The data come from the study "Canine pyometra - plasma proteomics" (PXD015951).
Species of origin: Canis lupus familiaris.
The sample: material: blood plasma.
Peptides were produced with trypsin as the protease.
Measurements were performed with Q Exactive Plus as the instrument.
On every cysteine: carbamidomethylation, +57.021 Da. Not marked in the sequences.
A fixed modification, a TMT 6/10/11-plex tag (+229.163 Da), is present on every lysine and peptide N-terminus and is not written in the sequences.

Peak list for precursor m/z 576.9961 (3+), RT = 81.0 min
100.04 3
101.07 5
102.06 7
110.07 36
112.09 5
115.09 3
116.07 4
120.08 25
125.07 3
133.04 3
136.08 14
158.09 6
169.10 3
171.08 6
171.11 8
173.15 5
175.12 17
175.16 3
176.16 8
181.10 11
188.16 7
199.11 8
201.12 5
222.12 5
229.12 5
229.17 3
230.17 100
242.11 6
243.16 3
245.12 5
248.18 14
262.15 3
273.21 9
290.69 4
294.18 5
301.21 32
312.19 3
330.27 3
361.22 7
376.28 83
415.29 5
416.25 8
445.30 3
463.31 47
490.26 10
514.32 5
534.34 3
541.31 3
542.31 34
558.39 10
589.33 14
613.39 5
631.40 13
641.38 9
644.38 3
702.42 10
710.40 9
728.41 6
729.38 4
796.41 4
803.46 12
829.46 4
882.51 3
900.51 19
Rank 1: AP[Oxidation]QVSTPTLVEVSR (confidence 75%)
Precursor neutral mass: 1727.966 Da
Fragment ions:
100.04 3 ?
101.07 5 imm Q
102.06 7 imm E
110.07 36 ?
112.09 5 imm R-NH3
115.09 3 ?
116.07 4 ?
120.08 25 ?
125.07 3 ?
133.04 3 ?
136.08 14 ?
158.09 6 y1-NH3
169.10 3 ?
171.08 6 ?
171.11 8 ?
173.15 5 ?
175.12 17 y1
175.16 3 ?
176.16 8 ?
181.10 11 ?
188.16 7 ?
199.11 8 ?
201.12 5 ?
222.12 5 ?
229.12 5 ?
229.17 3 ?
230.17 100 whole tag
242.11 6 ?
243.16 3 ?
245.12 5 y2-NH3
248.18 14 ?
262.15 3 y2
273.21 9 a1
290.69 4 ?
294.18 5 PTL-H2O internal
301.21 32 b1
312.19 3 PTL internal
330.27 3 ?
361.22 7 y3
376.28 83 ?
415.29 5 ?
416.25 8 ?
445.30 3 ?
463.31 47 ?
490.26 10 y4
514.32 5 a3
534.34 3 ?
541.31 3 ?
542.31 34 b3
558.39 10 ?
589.33 14 y5
613.39 5 a4
631.40 13 ?
641.38 9 b4
644.38 3 ?
702.42 10 y6
710.40 9 b5-H2O
728.41 6 b5
729.38 4 ?
796.41 4 ?
803.46 12 y7
829.46 4 b6
882.51 3 y8-H2O
900.51 19 y8